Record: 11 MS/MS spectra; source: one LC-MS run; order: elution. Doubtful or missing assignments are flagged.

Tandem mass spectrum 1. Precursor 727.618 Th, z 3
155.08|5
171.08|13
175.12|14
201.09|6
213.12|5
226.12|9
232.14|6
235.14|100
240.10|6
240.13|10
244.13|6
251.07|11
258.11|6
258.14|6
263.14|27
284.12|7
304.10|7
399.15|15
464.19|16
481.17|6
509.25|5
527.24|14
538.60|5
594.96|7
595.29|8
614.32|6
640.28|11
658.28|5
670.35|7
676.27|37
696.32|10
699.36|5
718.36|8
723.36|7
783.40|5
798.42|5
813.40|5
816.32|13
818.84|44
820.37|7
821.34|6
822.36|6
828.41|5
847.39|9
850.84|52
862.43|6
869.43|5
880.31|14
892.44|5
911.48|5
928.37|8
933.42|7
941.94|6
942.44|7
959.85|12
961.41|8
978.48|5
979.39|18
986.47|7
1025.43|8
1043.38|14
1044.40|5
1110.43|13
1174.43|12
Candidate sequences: {"YVCDPGEDKMYGM[+15.9949]PDCEGR": "probable, 85%"}
Protein: P-type domain-containing protein (PMEA_00008508, A0AAU9WMZ0)
Fragment matches: {"y1": 175.12, "y2": 232.14, "y4": 464.19, "y6": 676.27, "y9": 1043.38, "y10": 1174.43, "y15^2+": 850.84, "y17^2+": 959.85, "b2": 263.14, "b4": 481.17, "y9-64": 979.39, "y10-64": 1110.43, "y15-64^2+": 818.84, "a2": 235.14, "internal PG": 155.08, "internal DK": 244.13, "internal PGE": 284.12, "internal DPGE": 399.15, "internal PGEDK": 527.24}

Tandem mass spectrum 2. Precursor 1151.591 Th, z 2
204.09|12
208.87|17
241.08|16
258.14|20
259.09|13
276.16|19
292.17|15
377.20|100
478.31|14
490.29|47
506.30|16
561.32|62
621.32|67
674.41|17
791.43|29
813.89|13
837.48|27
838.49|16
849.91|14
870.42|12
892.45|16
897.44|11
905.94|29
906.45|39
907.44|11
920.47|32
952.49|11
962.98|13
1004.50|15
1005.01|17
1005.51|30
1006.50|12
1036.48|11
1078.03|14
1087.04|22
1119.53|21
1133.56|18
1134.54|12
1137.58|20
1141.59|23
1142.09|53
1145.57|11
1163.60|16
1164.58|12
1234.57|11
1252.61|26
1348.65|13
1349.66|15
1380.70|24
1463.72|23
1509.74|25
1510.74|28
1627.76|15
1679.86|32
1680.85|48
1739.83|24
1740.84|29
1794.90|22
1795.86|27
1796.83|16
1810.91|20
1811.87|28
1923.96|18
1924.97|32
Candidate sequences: unknown

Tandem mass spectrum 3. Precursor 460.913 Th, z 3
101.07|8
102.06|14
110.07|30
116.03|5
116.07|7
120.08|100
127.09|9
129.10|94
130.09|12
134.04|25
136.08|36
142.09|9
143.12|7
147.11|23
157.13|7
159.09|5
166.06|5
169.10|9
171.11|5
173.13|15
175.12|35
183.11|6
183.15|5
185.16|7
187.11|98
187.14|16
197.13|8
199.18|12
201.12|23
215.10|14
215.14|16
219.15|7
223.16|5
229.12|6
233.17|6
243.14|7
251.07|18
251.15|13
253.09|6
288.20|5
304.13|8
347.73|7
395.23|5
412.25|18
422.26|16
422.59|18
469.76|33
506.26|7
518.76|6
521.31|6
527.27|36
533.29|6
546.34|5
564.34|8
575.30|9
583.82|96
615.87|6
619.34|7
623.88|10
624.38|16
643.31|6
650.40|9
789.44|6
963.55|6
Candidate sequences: {"DVLDDELHRLR": "confident, 98%"}
Calculated monoisotopic mass: 1379.7157 Da
Fragment matches: {"y1": 175.12, "y2": 288.20, "y5^2+": 347.73, "y6^2+": 412.25, "y7^2+": 469.76, "y8^2+": 527.27, "y9^2+": 583.82, "b2": 215.10, "y4-17": 564.34, "y8-17^2+": 518.76, "y9-17^2+": 575.30, "a2": 187.11, "E immonium": 102.06, "H immonium": 110.07}

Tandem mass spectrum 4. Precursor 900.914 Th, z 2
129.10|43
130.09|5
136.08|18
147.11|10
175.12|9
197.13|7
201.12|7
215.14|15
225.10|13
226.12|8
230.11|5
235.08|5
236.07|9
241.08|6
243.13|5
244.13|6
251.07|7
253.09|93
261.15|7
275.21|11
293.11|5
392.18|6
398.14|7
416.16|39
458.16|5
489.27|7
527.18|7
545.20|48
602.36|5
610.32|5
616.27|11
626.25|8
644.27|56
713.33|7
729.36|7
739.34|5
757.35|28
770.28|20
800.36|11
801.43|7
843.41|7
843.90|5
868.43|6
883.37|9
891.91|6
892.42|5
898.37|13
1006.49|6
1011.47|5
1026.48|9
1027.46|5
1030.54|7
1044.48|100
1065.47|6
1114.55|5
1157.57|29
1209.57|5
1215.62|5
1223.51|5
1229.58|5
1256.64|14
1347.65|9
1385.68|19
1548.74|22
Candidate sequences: {"DHYEVIPFSCGYDKK": "probable, 90%"}
Protein: CUB and zona pellucida-like domain-containing protein 1 (PMEA_00024742, A0AAU9XKK1)
Fragment matches: {"y1": 147.11, "y2": 275.21, "y5": 610.32, "y6": 713.33, "y7": 800.36, "y9": 1044.48, "y10": 1157.57, "y11": 1256.64, "y12": 1385.68, "y13": 1548.74, "b2": 253.09, "b3": 416.16, "b4": 545.20, "b5": 644.27, "b6": 757.35, "y1-18": 129.10, "y1-17": 130.09, "y9-18": 1026.48, "y9-17": 1027.46, "b2-18": 235.08, "b3-18": 398.14, "b4-18": 527.18, "b5-18": 626.25, "b6-18": 739.34, "a2": 225.10, "a5": 616.27, "a6": 729.36, "precursor-18^2+": 891.91, "internal DK": 244.13, "internal YE": 293.11, "internal YEV": 392.18, "Y immonium": 136.08}

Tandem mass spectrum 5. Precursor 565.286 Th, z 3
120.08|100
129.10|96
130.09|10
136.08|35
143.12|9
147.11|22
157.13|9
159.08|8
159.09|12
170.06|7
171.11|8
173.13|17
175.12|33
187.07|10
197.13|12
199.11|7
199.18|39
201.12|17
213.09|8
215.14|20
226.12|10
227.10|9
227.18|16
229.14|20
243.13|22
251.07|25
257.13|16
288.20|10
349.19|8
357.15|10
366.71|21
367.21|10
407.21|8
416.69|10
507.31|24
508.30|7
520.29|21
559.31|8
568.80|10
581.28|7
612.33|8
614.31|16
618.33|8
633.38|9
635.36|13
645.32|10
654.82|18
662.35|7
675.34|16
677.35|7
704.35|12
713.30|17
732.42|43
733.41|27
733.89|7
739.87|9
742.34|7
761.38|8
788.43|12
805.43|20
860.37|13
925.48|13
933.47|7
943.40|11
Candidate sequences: {"DGKEALFQGDIIMTR": "likely, 75%"}
Fragment matches: {"y1": 175.12, "y3": 407.21, "y4": 520.29, "y5": 633.38, "y7": 805.43, "y8": 933.47, "b6": 614.31, "b7": 761.38, "F immonium": 120.08}

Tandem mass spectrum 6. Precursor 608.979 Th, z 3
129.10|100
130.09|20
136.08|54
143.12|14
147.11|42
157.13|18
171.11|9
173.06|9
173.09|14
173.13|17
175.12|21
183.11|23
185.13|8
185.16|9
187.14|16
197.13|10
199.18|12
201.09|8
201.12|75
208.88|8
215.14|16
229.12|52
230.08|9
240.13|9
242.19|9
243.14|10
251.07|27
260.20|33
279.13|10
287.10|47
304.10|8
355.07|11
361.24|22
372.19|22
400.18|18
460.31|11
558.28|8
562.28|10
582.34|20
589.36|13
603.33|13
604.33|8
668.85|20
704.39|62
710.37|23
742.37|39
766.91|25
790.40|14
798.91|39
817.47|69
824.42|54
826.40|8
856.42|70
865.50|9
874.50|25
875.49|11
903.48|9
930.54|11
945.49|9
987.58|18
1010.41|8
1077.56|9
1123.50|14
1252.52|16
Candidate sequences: {"IDIM[+15.9949]CRPDYIEVTLK": "probable, 90%"}
Protein: CUB and zona pellucida-like domain-containing protein 1 (PMEA_00024742, A0AAU9XKK1)
Fragment matches: {"y1": 147.11, "y2": 260.20, "y3": 361.24, "y4": 460.31, "y5": 589.36, "y7": 865.50, "y11^2+": 668.85, "y12^2+": 742.37, "y13^2+": 798.91, "y14^2+": 856.42, "b2": 229.12, "b9": 1123.50, "y1-18": 129.10, "y1-17": 130.09, "y2-18": 242.19, "y12-64^2+": 710.37, "y13-64^2+": 766.91, "y13-17^2+": 790.40, "y14-64^2+": 824.42, "a2": 201.12, "Y immonium": 136.08}

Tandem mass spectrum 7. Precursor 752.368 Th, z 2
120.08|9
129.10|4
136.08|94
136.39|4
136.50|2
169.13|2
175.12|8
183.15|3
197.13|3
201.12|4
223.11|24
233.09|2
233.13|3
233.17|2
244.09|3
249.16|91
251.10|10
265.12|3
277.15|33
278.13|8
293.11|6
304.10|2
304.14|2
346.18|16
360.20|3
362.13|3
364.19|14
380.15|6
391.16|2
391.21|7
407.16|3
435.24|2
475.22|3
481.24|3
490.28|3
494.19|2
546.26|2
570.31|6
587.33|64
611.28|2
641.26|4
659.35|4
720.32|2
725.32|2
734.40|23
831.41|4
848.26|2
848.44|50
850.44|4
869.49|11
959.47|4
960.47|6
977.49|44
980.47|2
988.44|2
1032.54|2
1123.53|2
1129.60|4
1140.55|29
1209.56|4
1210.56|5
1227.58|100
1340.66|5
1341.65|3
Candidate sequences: {"YLSYENFPVLCR": "probable, 90%"}
Fragment matches: {"y1": 175.12, "y2": 278.13, "y3": 391.21, "y4": 490.28, "y5": 587.33, "y6": 734.40, "y7": 848.44, "y8": 977.49, "y9": 1140.55, "y10": 1227.58, "y11": 1340.66, "b2": 277.15, "b3": 364.19, "y5-17": 570.31, "y7-17": 831.41, "y8-18": 959.47, "y8-17": 960.47, "y9-17": 1123.53, "y10-17": 1210.56, "b3-18": 346.18, "a2": 249.16, "internal PV-28": 169.13, "internal PV": 197.13, "internal LS": 201.12, "internal SY-28": 223.11, "internal SY-18": 233.09, "internal EN": 244.09, "internal SY": 251.10, "internal YE-28": 265.12, "internal YE": 293.11, "internal SYE-18": 362.13, "internal SYE": 380.15, "internal ENF": 391.16, "internal YEN": 407.16, "internal SYEN": 494.19, "F immonium": 120.08, "Y immonium": 136.08}

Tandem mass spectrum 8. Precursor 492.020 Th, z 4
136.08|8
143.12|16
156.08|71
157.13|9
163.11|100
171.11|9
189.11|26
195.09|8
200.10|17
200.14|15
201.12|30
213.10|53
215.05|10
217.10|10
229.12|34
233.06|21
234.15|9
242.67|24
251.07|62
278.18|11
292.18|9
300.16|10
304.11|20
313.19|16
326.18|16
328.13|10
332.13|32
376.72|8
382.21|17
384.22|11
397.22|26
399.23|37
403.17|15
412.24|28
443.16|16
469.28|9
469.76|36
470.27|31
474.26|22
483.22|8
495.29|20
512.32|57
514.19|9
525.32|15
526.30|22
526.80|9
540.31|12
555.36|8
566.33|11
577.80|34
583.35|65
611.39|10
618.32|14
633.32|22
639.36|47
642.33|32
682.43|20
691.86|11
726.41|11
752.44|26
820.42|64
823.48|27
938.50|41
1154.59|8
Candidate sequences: {"AKAQIAVECLDALNKALGH": "probable, 90%"}
Fragment matches: {"y1": 156.08, "y2": 213.10, "y3": 326.18, "y4": 397.22, "y5": 525.32, "y6": 639.36, "y7": 752.44, "y7^2+": 376.72, "y8": 823.48, "y8^2+": 412.24, "y9": 938.50, "y9^2+": 469.76, "y10^2+": 526.30, "y11": 1154.59, "y11^2+": 577.80, "y12^2+": 642.33, "y13^2+": 691.86, "y18^4+": 474.26, "b2": 200.14, "b4": 399.23, "b5": 512.32, "b6": 583.35, "b6^2+": 292.18, "b7": 682.43, "y2-18": 195.09, "y12-18^2+": 633.32, "b4-17": 382.21, "b5-17": 495.29, "b6-17": 566.33, "a6": 555.36, "internal AV-28": 143.12, "internal AV": 171.11, "internal CL-28": 189.11, "internal AQ": 200.10, "internal VE-28": 201.12, "internal EC-18": 215.05, "internal CL": 217.10, "internal VE": 229.12, "internal EC": 233.06, "internal AVE": 300.16, "internal AQI": 313.19, "internal VEC": 332.13, "internal AQIA": 384.22, "internal AVEC": 403.17}

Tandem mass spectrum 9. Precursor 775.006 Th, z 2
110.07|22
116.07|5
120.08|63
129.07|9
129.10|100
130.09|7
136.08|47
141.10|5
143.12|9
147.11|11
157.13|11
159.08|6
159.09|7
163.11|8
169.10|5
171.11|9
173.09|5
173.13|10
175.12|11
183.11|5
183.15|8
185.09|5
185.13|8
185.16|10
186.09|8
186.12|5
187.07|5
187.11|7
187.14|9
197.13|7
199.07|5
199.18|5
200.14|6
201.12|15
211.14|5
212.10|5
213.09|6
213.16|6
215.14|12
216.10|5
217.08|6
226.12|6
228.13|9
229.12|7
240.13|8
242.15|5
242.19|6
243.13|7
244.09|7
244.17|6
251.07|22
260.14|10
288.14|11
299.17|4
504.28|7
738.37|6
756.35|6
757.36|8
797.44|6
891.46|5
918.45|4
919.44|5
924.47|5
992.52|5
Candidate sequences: no reliable match

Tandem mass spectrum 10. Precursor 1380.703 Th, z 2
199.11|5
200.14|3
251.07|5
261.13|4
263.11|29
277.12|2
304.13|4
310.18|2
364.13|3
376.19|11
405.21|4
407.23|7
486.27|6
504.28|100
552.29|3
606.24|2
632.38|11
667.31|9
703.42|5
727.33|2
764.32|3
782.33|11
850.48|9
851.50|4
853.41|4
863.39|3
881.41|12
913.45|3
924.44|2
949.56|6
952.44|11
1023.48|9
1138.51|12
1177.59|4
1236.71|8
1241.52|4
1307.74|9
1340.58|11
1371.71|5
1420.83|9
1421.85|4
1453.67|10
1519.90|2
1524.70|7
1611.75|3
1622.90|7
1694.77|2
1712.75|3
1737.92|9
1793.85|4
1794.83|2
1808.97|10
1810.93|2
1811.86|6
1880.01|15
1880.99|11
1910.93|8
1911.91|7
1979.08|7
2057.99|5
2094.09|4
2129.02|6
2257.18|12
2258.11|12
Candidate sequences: {"KFEFDDVAADCVLASTVVFAKPPYK": "probable, 90%"}
Protein: Uncharacterized protein (pdam_00002946, A0A3M6U8U5)
Fragment matches: {"y2": 310.18, "y3": 407.23, "y4": 504.28, "y5": 632.38, "y6": 703.42, "y7": 850.48, "y8": 949.56, "y11": 1236.71, "y12": 1307.74, "y13": 1420.83, "y14": 1519.90, "y15": 1622.90, "y16": 1737.92, "y17": 1808.97, "y18": 1880.01, "y19": 1979.08, "y20": 2094.09, "b3": 405.21, "b4": 552.29, "b5": 667.31, "b6": 782.33, "b7": 881.41, "b8": 952.44, "b9": 1023.48, "b10": 1138.51, "b11": 1241.52, "b12": 1340.58, "b13": 1453.67, "b13^2+": 727.33, "b14": 1524.70, "b15": 1611.75, "b17": 1811.86, "b18": 1910.93, "b19": 2057.99, "b20": 2129.02, "b22^2+": 1177.59, "y4-18": 486.27, "b6-18": 764.32, "b7-18": 863.39, "b16-18": 1694.77, "b17-18": 1793.85, "b17-17": 1794.83, "a7": 853.41, "precursor-18^2+": 1371.71, "internal AK": 200.14, "internal PY": 261.13, "internal FE": 277.12}

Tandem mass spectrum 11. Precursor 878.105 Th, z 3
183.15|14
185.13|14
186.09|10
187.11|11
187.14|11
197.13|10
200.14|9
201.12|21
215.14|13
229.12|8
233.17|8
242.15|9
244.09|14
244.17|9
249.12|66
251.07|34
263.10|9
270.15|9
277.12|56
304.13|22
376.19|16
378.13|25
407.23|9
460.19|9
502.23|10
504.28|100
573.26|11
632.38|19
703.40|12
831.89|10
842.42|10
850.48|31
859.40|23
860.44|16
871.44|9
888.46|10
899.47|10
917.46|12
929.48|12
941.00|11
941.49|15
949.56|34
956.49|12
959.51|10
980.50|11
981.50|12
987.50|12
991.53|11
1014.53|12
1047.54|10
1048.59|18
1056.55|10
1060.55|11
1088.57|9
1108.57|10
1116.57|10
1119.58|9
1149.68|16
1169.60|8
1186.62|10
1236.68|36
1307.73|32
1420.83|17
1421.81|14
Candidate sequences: {"FEFDDVAADCVLASTVVFAKPPYK": "probable, 90%"}
Protein: Uncharacterized protein (pdam_00002946, A0A3M6U8U5)
Fragment matches: {"y3": 407.23, "y4": 504.28, "y5": 632.38, "y6": 703.40, "y7": 850.48, "y8": 949.56, "y10": 1149.68, "y11": 1236.68, "y12": 1307.73, "y13": 1420.83, "y20^2+": 1047.54, "b2": 277.12, "y22-18^2+": 1169.60, "a2": 249.12, "internal LA": 185.13, "internal AK": 200.14, "internal TV": 201.12, "internal VAA": 242.15, "internal FD": 263.10, "internal FDD": 378.13}

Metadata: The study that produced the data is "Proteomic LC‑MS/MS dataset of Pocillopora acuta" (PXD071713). Derived from Pocillopora acuta. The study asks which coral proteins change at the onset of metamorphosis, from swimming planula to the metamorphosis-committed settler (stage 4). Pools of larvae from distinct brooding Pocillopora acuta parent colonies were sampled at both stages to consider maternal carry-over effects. Pools of 10 larvae extracted with TFA and neutralised with Tris, reduced (TCEP), alkylated (chloroacetamide), trypsin-digested and C18-desalted. NanoLC on CSH C18 with a 45 min gradient, Q Exactive HF, positive ESI, Top20 DDA. Recorded for this sample: material: whole larvae (pool of 10); time: planula larva. Cleavage enzyme: trypsin. The peptide ions were fragmented by HCD; the mass spectrometer was Q Exactive HF.